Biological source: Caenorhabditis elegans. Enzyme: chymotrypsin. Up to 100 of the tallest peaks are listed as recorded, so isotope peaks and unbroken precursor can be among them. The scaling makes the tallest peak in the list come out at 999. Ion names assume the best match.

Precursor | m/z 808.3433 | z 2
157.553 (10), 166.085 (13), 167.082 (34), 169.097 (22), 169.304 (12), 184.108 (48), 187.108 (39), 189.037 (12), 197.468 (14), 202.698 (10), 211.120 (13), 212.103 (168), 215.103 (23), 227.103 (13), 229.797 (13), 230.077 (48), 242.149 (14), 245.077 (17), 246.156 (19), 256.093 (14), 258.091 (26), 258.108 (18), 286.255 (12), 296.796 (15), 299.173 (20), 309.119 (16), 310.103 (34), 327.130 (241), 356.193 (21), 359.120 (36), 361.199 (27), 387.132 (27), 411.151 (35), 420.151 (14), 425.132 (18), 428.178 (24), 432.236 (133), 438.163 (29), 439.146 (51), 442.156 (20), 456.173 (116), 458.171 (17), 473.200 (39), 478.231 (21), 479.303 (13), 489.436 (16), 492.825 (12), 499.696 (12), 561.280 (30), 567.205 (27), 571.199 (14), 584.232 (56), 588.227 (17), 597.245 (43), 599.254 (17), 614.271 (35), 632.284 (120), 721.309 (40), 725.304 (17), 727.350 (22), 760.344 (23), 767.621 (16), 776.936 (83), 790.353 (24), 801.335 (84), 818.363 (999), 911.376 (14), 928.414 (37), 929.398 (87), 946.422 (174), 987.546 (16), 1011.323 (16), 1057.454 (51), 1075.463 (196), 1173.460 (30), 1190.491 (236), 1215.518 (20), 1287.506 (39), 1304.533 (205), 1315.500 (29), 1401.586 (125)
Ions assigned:
361.199 → y2 +RW
432.236 → y3 +A
561.280 → y4 +E
721.309 → y5 +C[Carbamidomethyl]
818.363 → y6 +P
946.422 → y7 +Q
1075.463 → y8 +E
1190.491 → y9 +D
1304.533 → y10 +N
1401.586 → y11 +P
215.103 → b2 +VD
801.335 → y6-NH3
928.414 → y7-H2O
929.398 → y7-NH3
1057.454 → y8-H2O
1173.460 → y9-NH3
1287.506 → y10-NH3
187.108 → a2
184.108 → PN-CO internal
212.103 → PN internal
230.077 → ND internal
245.077 → DE internal
258.091 → PC[Carbamidomethyl] internal
258.108 → EQ internal
327.130 → DPN internal
359.120 → NDE internal
387.132 → PC[Carbamidomethyl]E internal
442.156 → DPND internal
456.173 → PNDE internal
458.171 → PC[Carbamidomethyl]EA internal
584.232 → PNDEQ internal
614.271 → PC[Carbamidomethyl]EAR internal
ID: VDPNDEQPC[Carbamidomethyl]EARW [very high]
Molecular formula: C67H98N20O25S | Precursor error: -0.8 ppm | Explained intensity: 75% | Organism: Caenorhabditis elegans | Order taken from the database: V1-D2, R12-W13